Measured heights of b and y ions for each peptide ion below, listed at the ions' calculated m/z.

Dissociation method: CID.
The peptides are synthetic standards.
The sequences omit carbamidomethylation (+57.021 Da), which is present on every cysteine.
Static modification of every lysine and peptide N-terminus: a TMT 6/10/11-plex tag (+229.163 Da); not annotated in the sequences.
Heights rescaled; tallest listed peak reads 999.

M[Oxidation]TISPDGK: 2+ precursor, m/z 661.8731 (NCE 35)
[376.276, 50] y1;
[377.206, 80] b1;
[433.297, 999] y2;
[473.774, 20] y7 2+;
[478.253, 60] b2;
[548.324, 50] y3;
[591.337, 150] b3;
[645.377, 310] y4;
[678.369, 100] b4;
[732.409, 280] y5;
[845.493, 90] y6;
[890.449, 509] b6;
[946.541, 140] y7;
[947.471, 110] b7

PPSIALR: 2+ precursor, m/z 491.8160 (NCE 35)
[175.119, 360] y1;
[288.203, 20] y2;
[327.223, 20] b1;
[359.240, 20] y3;
[472.324, 30] y4;
[511.308, 90] b3;
[559.356, 30] y5;
[624.392, 420] b4;
[656.409, 549] y6;
[695.429, 999] b5;
[808.513, 799] b6

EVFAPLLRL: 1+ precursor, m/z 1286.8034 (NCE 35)
[359.213, 20] b1;
[458.281, 110] b2;
[605.350, 300] b3;
[611.424, 70] y5;
[676.387, 539] b4;
[682.461, 60] y6;
[773.440, 60] b5;
[829.529, 50] y7;
[886.524, 210] b6;
[928.598, 999] y8;
[999.608, 240] b7;
[1155.709, 440] b8

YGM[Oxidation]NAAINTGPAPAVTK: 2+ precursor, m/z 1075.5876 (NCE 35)
[376.276, 235] y1;
[393.234, 59] b1;
[477.323, 294] y2;
[576.392, 176] y3;
[592.845, 176] y10 2+;
[647.429, 118] y4;
[711.333, 118] b4;
[720.425, 118] y13 2+;
[744.482, 999] y5;
[782.370, 176] b5;
[853.408, 294] b6;
[879.474, 59] y16 2+;
[912.572, 470] y7;
[966.492, 529] b7;
[969.593, 823] y8;
[1181.582, 235] b9;
[1184.684, 588] y10;
[1238.604, 118] b10;
[1297.768, 294] y11;
[1368.805, 176] y12;
[1406.694, 411] b12;
[1439.842, 118] y13;
[1574.783, 59] b14;
[1673.852, 118] b15;
[1757.942, 59] y16;
[1774.900, 118] b16